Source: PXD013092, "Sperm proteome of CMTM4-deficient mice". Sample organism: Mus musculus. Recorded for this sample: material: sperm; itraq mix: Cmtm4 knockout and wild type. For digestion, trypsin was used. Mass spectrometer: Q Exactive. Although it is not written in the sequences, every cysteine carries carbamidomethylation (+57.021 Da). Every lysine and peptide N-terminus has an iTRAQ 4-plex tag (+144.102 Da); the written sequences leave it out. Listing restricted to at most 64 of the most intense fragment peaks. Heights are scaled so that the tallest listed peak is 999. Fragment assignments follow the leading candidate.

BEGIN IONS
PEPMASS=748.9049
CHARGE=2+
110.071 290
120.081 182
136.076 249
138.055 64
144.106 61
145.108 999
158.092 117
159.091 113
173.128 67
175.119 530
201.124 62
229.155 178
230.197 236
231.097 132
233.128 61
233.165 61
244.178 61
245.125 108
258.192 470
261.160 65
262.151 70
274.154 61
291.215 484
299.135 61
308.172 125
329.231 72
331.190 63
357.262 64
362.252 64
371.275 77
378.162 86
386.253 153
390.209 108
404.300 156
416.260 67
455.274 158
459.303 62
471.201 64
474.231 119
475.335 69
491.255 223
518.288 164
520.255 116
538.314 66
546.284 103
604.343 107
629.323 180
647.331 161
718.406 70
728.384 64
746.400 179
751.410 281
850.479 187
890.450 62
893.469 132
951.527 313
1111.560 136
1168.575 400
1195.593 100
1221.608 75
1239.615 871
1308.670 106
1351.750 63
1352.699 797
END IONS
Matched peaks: [(120.081, "immonium F"), (145.108, "cleaved tag"), (158.092, "y1-NH3+"), (173.128, "internal TV-CO"), (175.119, "y1+"), (201.124, "internal TV"), (230.197, "a1+"), (233.165, "internal FI-CO"), (245.125, "y2-NH3+"), (258.192, "b1+"), (261.160, "internal FI"), (262.151, "y2+"), (329.231, "b2+"), (386.253, "b3+"), (390.209, "y4+"), (474.231, "y5-NH3+"), (491.255, "y5+"), (518.288, "a4+"), (546.284, "b4+"), (604.343, "y6+"), (629.323, "b5-H2O+"), (647.331, "b5+"), (718.406, "a6+"), (728.384, "b6-H2O+"), (746.400, "b6+"), (751.410, "y7+"), (850.479, "y8+"), (893.469, "b7+"), (951.527, "y9+"), (1111.560, "y10+"), (1168.575, "y11+"), (1221.608, "y12-H2O+"), (1239.615, "y12+")]
Ranked matches:
- LAGCTVFITGASR - 99%
PTMs: only the fixed ones
Calculated monoisotopic mass: 1495.7939 Da
Backbone bonds with an ion: 11 of 12
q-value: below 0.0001
Measured neutral mass: 1495.795 Da